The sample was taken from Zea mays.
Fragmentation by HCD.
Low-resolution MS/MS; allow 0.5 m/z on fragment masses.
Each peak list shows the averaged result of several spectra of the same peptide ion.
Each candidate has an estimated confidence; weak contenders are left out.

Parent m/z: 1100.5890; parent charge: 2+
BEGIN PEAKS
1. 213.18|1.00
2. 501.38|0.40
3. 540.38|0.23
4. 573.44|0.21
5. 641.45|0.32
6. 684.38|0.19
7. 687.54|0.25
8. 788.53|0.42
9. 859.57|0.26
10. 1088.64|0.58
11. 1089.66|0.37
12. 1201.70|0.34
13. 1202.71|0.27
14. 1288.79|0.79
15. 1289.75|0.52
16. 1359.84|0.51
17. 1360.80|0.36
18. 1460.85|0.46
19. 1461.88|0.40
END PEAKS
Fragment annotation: b2 at 213.18, y4 at 501.38, b5 at 540.38, a6 at 641.45, y6 at 687.54, y7 at 788.53, y8 at 859.57, y10 at 1088.64, y10 iso1 at 1089.66, y11 at 1201.70, y11 iso1 at 1202.71, y12 at 1288.79, y12 iso1 at 1289.75, y13 at 1359.84, y13 iso1 at 1360.80, y14 at 1460.85, y14 iso1 at 1461.88
Candidates:
#1 VLVLDEATASIDNATDAILQK [firm]
Modified residues: none
Molecular formula: C95H162N24O35
Calculated monoisotopic mass: 2199.1634 Da
Order not fixed by the main ion series: V1-L2, V3-D5, E6-A7, D12-N13, D16-A17, I18-K21